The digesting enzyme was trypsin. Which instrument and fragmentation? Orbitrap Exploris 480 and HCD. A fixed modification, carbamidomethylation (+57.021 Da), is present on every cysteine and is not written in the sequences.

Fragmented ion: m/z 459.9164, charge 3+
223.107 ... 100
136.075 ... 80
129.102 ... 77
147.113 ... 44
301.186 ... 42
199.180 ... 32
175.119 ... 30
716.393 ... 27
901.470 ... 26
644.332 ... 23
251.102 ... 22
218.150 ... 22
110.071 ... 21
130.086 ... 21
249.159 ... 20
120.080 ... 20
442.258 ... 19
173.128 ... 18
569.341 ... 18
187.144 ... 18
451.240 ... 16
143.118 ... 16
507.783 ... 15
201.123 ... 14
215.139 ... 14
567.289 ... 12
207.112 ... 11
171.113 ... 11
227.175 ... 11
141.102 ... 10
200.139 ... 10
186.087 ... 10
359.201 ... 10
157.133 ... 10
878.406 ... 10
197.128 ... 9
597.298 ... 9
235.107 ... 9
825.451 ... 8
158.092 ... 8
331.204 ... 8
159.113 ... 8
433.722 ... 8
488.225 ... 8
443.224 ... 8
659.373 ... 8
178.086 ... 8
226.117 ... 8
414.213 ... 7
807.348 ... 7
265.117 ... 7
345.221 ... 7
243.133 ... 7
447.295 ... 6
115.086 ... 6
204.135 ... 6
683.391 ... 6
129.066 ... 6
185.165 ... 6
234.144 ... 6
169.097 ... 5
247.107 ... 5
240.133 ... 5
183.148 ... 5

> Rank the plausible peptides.
SYILGQGPDKTAK (99%)

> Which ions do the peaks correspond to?
ion	m/z
a(2)+	223.107
immonium Y	136.075
y(1)-H2O+	129.102
y(1)+	147.113
y(3)-H2O+	301.186
IL-CO internal	199.180
y(7)+	716.393
y(9)+	901.470
b(2)+	251.102
y(2)+	218.150
y(1)-NH3+	130.086
y(9)++	451.240
LG-CO internal	143.118
y(10)++	507.783
y(2)-NH3+	201.123
LG internal	171.113
IL internal	227.175
y(2)-H2O+	200.139
GQ internal	186.087
GQ-CO internal	158.092
y(6)+	659.373
y(8)-NH3++	414.213
y(4)+	447.295

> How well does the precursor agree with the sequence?
-1.9 ppm, based on a calculated m/z of 459.9173.

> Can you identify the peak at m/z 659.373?
The ion observed at m/z 659.373 is y(6)+. It represents the last 6 residues (PDKTAK), charge 1+.

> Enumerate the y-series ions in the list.
y1, y2, y4, y6, y7, y9 and y10.

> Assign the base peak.
m/z 223.107 corresponds to a(2)+, i.e. the first 2 residues (SY), charge 1+, minus CO.